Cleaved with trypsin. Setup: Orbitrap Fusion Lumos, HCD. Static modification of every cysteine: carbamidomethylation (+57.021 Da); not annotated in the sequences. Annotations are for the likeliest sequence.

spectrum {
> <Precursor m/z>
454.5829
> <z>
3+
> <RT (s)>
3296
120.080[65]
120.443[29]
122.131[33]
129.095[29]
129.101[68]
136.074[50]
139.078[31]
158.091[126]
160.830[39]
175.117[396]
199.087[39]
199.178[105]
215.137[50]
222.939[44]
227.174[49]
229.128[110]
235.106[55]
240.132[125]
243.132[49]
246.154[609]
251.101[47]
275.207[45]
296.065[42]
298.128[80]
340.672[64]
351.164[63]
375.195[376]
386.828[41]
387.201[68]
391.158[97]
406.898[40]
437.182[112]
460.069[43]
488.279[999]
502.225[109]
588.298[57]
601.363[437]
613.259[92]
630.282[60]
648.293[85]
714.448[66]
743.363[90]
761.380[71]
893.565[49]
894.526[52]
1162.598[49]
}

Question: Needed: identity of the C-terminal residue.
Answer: Arginine [R].

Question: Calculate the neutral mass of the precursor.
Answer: The neutral mass is 1360.727 Da, from (m/z − 1.00728) × 3.

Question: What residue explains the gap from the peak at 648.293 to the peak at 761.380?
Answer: With a residue mass of 113.084, leucine or isoleucine (L/I) matches the gap of 113.087.

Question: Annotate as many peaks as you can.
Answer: 175.117 y1; 246.154 y2; 375.195 y3; 488.279 y4; 601.363 y5; 714.448 y6; 648.293 b5; 761.380 b6; 158.091 y1-NH3; 229.128 y2-NH3; 240.132 b2-H2O; 387.201 b3-H2O; 502.225 b4-H2O; 630.282 b5-H2O; 743.363 b6-H2O; 199.178 internal LL-CO; 215.137 internal LE-CO; 227.174 internal LL; 243.132 internal LE; 391.158 internal FDQ; 120.080 F immonium

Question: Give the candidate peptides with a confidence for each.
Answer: {"EKFDQLLLEAR": "very high"}

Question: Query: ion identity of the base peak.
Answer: That's y4 at m/z 488.279, in other words the last 4 residues (LEAR), charge 1+.

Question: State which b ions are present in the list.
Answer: b5 and b6.